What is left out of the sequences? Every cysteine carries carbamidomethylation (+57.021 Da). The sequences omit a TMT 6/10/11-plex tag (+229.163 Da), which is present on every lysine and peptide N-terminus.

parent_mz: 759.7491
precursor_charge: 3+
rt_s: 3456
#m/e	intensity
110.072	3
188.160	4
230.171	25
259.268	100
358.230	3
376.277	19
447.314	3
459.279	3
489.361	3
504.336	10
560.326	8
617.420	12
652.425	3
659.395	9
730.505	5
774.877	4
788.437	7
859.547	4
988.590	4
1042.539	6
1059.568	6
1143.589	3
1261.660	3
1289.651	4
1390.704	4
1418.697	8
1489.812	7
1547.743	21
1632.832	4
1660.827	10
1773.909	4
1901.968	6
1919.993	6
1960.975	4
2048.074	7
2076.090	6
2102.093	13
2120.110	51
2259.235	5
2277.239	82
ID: GATTVERDTEEEILQK (confidence 0.99)
Formula: C91[13C]8H167N23[15N]2O35; Monoisotopic mass: 2276.2266 Da; Bond coverage: 12 of 15; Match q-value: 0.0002
Fragment annotation: y1 at 376.277, y2 at 504.336, y3 at 617.420, y4 at 730.505, y5 at 859.547, y6 at 988.590, y10 at 1489.812, b2 at 358.230, b3 at 459.279, b4 at 560.326, b5 at 659.395, b6 at 788.437, b8 at 1059.568, b10 at 1289.651, b11 at 1418.697, b12 at 1547.743, b13 at 1660.827, b14 at 1773.909, b15 at 1901.968, b8-NH3 at 1042.539, b9-NH3 at 1143.589, a10 at 1261.660, a11 at 1390.704, a13 at 1632.832, prec at 2277.239, cleaved tag at 230.171

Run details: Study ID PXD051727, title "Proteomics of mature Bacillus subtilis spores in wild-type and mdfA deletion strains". The sample is from Bacillus subtilis PY79. Sample conditions: strain: PY79; material: mature spores; extract: high pH reversed-phase peptide fraction; fraction: 1. The sample was digested using trypsin. The instrument was Orbitrap Fusion.